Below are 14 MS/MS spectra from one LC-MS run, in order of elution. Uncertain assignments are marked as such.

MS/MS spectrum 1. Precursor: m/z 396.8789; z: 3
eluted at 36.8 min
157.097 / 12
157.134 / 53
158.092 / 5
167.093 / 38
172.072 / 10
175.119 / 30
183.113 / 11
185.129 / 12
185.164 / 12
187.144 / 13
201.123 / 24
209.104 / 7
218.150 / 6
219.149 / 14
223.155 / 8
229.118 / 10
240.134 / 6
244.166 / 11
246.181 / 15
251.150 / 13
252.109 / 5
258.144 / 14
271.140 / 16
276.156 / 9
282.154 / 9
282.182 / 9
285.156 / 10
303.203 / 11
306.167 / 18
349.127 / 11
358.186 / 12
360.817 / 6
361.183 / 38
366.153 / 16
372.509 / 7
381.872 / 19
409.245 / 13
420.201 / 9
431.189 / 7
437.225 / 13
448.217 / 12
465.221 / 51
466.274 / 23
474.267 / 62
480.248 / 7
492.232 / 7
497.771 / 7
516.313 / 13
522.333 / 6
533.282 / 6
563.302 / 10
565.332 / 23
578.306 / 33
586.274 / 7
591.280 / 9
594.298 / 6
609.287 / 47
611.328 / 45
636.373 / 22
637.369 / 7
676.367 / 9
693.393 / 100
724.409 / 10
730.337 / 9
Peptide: H[+57.0215]GNVIHLGER
Est. probability: 0.60
Alternative assignments: [+57.0215]-HGNVIHLGER (prob. 0.30)
The peaks do not settle the modification site.
What each peak is, assuming the first:
  175.119 y1+
  361.183 y3+
  474.267 y4+
  611.328 y5+
  306.167 y5++
  724.409 y6+
  497.771 y9++
  252.109 b2+
  366.153 b3+
  465.221 b4+
  578.306 b5+
  358.186 b6++
  158.092 y1-NH3+
  594.298 y5-NH3+
  349.127 b3-NH3+
  167.093 a1+
  437.225 a4+
  271.140 int. GNV

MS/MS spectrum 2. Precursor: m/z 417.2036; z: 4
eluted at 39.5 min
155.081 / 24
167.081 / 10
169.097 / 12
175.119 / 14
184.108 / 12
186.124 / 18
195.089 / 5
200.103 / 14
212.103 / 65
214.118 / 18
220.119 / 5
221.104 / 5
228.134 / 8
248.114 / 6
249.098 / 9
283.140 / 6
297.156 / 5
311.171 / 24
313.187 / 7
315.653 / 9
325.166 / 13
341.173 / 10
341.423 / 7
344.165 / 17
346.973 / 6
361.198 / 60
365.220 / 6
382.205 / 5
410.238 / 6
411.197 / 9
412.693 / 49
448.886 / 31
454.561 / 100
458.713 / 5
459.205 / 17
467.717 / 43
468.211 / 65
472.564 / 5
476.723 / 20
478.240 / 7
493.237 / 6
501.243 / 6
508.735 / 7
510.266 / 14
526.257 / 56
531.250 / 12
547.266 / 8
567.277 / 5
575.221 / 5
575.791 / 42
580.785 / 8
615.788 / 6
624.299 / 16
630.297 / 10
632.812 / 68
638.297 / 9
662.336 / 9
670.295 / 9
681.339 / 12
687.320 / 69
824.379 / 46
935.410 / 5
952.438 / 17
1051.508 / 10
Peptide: unassigned

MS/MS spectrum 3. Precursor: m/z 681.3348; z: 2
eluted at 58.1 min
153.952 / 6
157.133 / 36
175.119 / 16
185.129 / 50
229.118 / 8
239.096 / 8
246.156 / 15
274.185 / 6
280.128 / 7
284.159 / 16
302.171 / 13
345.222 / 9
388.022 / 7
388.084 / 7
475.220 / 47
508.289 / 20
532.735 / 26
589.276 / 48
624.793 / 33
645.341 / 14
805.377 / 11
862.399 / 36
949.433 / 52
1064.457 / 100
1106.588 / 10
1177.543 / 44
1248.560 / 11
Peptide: LAIDSGC[+57.0215]HYVAR
Est. probability: 0.99
Chemical formula: C58H92N18O18S | Theoretical neutral mass: 1360.6558 Da | Mass error: -0.5 ppm | Matched intensity: 86%
What each peak is:
  175.119 y1+
  246.156 y2+
  345.222 y3+
  508.289 y4+
  645.341 y5+
  805.377 y6+
  862.399 y7+
  949.433 y8+
  475.220 y8++
  1064.457 y9+
  532.735 y9++
  1177.543 y10+
  589.276 y10++
  624.793 y11++
  185.129 b2+
  157.133 a2+
  229.118 int. ID

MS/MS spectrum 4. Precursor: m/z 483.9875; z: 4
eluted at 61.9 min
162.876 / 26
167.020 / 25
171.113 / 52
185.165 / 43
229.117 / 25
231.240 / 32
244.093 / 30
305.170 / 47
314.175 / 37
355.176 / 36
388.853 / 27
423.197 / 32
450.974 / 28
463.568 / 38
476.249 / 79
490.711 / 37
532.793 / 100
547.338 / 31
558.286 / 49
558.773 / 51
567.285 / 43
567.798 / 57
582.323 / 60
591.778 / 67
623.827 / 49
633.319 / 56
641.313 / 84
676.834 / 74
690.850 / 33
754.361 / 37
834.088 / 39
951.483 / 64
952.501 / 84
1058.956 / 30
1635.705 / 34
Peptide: DQGEHHIYPLDEHTLK at M+1
Est. probability: 0.85
Chemical formula: C85H126N24O28 | Theoretical neutral mass: 1930.9173 Da | Matched intensity: 17%
What each peak is:
  314.175 y5++
  952.501 y8+
  558.286 y9++
  244.093 b2+
  490.711 b8++
  305.170 y5-H2O++

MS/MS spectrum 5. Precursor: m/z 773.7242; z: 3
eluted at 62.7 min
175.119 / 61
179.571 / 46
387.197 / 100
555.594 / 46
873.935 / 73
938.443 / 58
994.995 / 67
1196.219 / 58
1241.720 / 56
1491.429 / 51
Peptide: LSEIENDYKLEKPKEDPDR at M+1
Est. probability: 0.90
Chemical formula: C100H160N26O37 | Theoretical neutral mass: 2317.1438 Da | Matched intensity: 49%
What each peak is:
  175.119 y1+
  387.197 y3+
  873.935 y14++
  994.995 y16++

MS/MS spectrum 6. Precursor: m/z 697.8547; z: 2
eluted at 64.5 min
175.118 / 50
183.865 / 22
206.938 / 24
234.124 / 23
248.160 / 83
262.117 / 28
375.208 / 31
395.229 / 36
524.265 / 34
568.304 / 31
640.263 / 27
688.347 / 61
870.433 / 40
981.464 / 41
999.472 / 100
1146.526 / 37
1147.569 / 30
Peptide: EEGDRAVIEFTK at M+1
Est. probability: 0.80
What each peak is:
  248.160 y2+
  395.229 y3+
  524.265 y4+
  568.304 y10++
  870.433 b8+
  999.472 b9+
  1146.526 b10+
  640.263 b6-H2O+
  981.464 b9-H2O+
  688.347 parent-H2O++

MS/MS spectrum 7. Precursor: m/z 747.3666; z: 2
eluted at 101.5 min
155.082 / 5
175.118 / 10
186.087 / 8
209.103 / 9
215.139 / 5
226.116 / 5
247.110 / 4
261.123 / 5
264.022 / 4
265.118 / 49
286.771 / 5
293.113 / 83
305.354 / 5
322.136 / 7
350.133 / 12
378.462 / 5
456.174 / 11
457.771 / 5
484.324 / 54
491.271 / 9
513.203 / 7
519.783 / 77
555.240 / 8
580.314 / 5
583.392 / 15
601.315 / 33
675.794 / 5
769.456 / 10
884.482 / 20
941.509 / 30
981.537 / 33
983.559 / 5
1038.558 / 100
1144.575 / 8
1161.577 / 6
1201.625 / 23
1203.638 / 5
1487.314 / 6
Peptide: YEYPGDE[+57.0215]VPVIR
Est. probability: 0.70
What each peak is:
  175.118 y1+
  484.324 y4+
  583.392 y5+
  769.456 y6+
  884.482 y7+
  941.509 y8+
  1038.558 y9+
  519.783 y9++
  1201.625 y10+
  601.315 y10++
  293.113 b2+
  456.174 b3+
  265.118 a2+
  155.082 int. PG
  261.123 int. YP
  555.240 int. PGDE[+57.0215]V

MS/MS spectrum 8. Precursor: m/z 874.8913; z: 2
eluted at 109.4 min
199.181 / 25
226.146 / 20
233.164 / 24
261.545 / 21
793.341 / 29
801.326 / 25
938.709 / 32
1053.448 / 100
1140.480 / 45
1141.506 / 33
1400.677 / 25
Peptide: LFSFNSPYGAC[+71.0371]PSC[+57.0215]K
Est. probability: 0.35
What each peak is:
  793.341 y7+
  1053.448 y9+
  1140.480 y10+
  233.164 a2+

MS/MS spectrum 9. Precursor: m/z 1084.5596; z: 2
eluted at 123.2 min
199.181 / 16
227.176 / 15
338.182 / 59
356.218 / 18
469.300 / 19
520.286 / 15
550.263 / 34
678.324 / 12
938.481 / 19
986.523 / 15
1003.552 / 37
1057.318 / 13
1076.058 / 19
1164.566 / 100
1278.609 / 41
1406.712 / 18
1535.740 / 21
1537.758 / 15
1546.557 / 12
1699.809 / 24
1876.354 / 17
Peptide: LLELYEKNPEFIQPDYR at M+1
Est. probability: 0.99
Chemical formula: C101H151N23O30 | Theoretical neutral mass: 2166.0997 Da | Matched intensity: 79%
What each peak is:
  338.182 y2+
  550.263 y4+
  678.324 y5+
  938.481 y7+
  1164.566 y9+
  1278.609 y10+
  1406.712 y11+
  1535.740 y12+
  227.176 b2+
  356.218 b3+
  469.300 b4+
  1003.552 b8+
  986.523 b8-NH3+
  199.181 a2+

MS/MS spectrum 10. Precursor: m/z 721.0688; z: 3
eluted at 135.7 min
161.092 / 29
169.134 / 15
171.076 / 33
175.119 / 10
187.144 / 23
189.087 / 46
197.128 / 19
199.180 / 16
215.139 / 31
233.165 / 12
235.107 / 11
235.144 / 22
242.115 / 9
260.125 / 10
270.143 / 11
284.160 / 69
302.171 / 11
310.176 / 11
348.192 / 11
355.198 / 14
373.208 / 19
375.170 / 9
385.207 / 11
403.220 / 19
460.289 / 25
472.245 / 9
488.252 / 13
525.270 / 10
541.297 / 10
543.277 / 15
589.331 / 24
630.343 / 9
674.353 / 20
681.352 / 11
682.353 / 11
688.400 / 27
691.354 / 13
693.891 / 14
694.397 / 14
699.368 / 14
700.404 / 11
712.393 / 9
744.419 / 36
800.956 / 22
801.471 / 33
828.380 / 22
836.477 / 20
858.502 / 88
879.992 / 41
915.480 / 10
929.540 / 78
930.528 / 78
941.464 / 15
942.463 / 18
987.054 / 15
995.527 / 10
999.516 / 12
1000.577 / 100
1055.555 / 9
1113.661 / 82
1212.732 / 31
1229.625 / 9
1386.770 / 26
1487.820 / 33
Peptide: STLTSAITC[+71.0371]VLAAGLVEGGKAK
Est. probability: 0.90
Chemical formula: C93H165N25O31S | Theoretical neutral mass: 2160.1824 Da | Mass error: +1.0 ppm | Matched intensity: 76%
What each peak is:
  460.289 y5+
  589.331 y6+
  688.400 y7+
  801.471 y8+
  858.502 y9+
  929.540 y10+
  1000.577 y11+
  1113.661 y12+
  1212.732 y13+
  1386.770 y14+
  693.891 y14++
  1487.820 y15+
  744.419 y15++
  800.956 y16++
  836.477 y17++
  879.992 y18++
  930.528 y19++
  987.054 y20++
  189.087 b2+
  302.171 b3+
  403.220 b4+
  171.076 b2-H2O+
  284.160 b3-H2O+
  385.207 b4-H2O+
  472.245 b5-H2O+
  543.277 b6-H2O+
  161.092 a2+
  187.144 int. TL-CO
  197.128 int. TL-H2O
  215.139 int. TL
  242.115 int. TSA-H2O
  260.125 int. TSA
  373.208 int. LTSA
  375.170 int. TC[+71.0371]V
  488.252 int. ITC[+71.0371]V
  694.397 y14++ 13C

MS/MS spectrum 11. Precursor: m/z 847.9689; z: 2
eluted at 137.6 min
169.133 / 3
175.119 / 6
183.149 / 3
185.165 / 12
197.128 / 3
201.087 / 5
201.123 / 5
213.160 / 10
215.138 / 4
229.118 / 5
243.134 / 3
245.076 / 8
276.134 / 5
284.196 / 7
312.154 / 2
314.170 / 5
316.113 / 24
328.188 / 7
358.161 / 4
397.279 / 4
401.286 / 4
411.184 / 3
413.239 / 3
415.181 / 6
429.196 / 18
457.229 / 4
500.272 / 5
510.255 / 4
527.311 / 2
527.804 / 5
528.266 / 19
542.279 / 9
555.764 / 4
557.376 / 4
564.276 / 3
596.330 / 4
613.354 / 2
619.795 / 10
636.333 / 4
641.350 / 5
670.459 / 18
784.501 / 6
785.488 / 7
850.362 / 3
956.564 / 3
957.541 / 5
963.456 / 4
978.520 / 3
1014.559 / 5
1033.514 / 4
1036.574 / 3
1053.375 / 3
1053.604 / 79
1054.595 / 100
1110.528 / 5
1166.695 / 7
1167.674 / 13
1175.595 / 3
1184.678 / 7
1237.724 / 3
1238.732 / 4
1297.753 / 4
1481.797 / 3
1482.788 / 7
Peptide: VLDEALPGDN[+0.9840]IGVLLR
Est. probability: 0.98
Chemical formula: C75H127N19O25 | Theoretical neutral mass: 1693.9251 Da | Mass error: -1.1 ppm | Matched intensity: 58%
What each peak is:
  175.119 y1+
  401.286 y3+
  557.376 y5+
  670.459 y6+
  785.488 y7+
  957.541 y9+
  1054.595 y10+
  527.804 y10++
  1167.674 y11+
  1482.788 y14+
  213.160 b2+
  328.188 b3+
  457.229 b4+
  528.266 b5+
  641.350 b6+
  1036.574 y10-H2O+
  510.255 b5-H2O+
  185.165 a2+
  500.272 a5+
  613.354 a6+
  201.087 int. EA
  201.123 int. LD-CO
  229.118 int. LD
  245.076 int. DE
  314.170 int. EAL
  316.113 int. DEA
  358.161 int. LDE
  429.196 int. LDEA

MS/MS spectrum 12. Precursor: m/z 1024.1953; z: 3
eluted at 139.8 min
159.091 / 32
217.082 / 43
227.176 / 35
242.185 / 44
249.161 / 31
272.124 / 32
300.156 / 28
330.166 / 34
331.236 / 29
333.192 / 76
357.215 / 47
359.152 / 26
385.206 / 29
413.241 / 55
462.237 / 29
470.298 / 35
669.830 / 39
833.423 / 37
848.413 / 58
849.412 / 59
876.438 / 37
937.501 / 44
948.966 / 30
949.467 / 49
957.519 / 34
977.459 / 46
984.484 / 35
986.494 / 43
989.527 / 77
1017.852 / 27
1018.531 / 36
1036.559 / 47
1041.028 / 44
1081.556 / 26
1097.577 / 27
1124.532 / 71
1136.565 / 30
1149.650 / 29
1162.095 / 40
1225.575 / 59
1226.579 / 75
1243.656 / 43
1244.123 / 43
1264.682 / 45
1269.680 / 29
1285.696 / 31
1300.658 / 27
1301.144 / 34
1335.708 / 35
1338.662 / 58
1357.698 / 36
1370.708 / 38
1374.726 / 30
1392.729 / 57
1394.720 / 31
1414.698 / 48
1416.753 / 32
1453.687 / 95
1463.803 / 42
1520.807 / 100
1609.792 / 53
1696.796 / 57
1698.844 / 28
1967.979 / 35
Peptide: LKDLNYEILASLSGVDLTFEKEEEWK at M+1
Est. probability: 0.99
Chemical formula: C140H217N31O46 | Theoretical neutral mass: 3068.5594 Da | Matched intensity: 58%
What each peak is:
  333.192 y2+
  462.237 y3+
  848.413 y6+
  977.459 y7+
  1124.532 y8+
  1225.575 y9+
  1338.662 y10+
  669.830 y10++
  1453.687 y11+
  1609.792 y13+
  1696.796 y14+
  948.966 y16++
  1967.979 y17+
  984.484 y17++
  1041.028 y18++
  1097.577 y19++
  1162.095 y20++
  1300.658 y22++
  1414.698 y24++
  242.185 b2+
  357.215 b3+
  470.298 b4+
  876.438 b7+
  989.527 b8+
  1243.656 b11-NH3+
  1017.852 parent-H2O+++
  227.176 int. IL
  272.124 int. GVD
  330.166 int. DLT
  385.206 int. GVDL
  159.091 W immonium
  849.412 y6+ 13C
  949.467 y16++ 13C
  1226.579 y9+ 13C

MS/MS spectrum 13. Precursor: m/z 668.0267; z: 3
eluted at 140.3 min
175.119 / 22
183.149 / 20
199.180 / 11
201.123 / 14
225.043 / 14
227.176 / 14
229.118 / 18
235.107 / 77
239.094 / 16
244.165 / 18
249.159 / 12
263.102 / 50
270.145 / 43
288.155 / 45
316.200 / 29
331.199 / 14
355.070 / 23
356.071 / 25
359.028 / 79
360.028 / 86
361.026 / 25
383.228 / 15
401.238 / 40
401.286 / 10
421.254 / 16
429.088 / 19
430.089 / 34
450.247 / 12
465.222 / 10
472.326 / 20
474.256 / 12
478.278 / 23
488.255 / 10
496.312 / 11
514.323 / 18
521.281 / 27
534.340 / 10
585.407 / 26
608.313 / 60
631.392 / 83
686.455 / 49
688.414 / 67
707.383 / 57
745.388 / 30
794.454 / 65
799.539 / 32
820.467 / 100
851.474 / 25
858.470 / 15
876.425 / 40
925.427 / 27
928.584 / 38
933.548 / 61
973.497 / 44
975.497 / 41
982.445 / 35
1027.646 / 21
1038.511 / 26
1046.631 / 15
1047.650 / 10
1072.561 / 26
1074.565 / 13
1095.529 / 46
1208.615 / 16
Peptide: ETHLTLD[+57.0215]DLIYPIFVR
Est. probability: 0.10
Alternative assignments: ETHLTLDD[+57.0215]LIYPIFVR (prob. 0.10); ETH[+57.0215]LTLDDLIYPIFVR (prob. 0.10); E[+57.0215]THLTLDDLIYPIFVR (prob. 0.05)
The peaks do not settle the modification site.
What each peak is, assuming the first:
  175.119 y1+
  421.254 y3+
  534.340 y4+
  631.392 y5+
  316.200 y5++
  794.454 y6+
  982.445 b8+
  1095.529 b9+
  1208.615 b10+

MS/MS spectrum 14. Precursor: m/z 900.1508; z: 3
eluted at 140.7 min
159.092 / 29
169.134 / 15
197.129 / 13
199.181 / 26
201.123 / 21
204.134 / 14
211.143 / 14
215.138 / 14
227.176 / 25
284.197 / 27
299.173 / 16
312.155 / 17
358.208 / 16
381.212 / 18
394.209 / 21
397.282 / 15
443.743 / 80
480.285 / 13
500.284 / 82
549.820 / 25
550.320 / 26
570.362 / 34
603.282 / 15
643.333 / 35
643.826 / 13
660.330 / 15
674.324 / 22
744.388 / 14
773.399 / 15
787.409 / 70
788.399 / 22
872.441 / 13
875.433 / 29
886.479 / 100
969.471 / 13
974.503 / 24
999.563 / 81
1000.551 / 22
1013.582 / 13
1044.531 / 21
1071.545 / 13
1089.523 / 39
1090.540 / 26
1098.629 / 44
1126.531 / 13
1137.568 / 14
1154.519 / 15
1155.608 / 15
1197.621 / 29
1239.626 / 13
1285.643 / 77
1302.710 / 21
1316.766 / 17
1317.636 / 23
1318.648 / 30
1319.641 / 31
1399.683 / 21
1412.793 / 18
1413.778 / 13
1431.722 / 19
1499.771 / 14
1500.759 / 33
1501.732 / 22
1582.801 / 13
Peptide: RYAPDAIVIVVTNPVDVMTYVAYK at M+1
Est. probability: 0.98
Chemical formula: C125H197N29O35S | Theoretical neutral mass: 2696.4248 Da | Matched intensity: 60%
What each peak is:
  381.212 y3+
  480.285 y4+
  643.333 y5+
  744.388 y6+
  875.433 y7+
  974.503 y8+
  1089.523 y9+
  1285.643 y11+
  1399.683 y12+
  1500.759 y13+
  603.282 b5+
  674.324 b6+
  787.409 b7+
  394.209 b7++
  886.479 b8+
  443.743 b8++
  999.563 b9+
  500.284 b9++
  1098.629 b10+
  549.820 b10++
  1412.793 b13+
  1582.801 y14-NH3+
  169.134 int. PV-CO
  197.129 int. PV
  201.123 int. VT
  284.197 int. AIV
  312.155 int. PVD
  397.282 int. AIVI
  550.320 b10++ 13C

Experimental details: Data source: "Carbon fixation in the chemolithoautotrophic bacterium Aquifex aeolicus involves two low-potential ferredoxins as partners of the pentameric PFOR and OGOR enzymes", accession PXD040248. Species of origin: Aquifex aeolicus. Sample details: strain: VF5; material: cells; medium: SME mineral medium with H2/CO2 and thiosulfate; time: late exponential phase; extract: soluble fraction. Digestion was done with trypsin. Fragmentation by HCD; spectra measured on Q Exactive.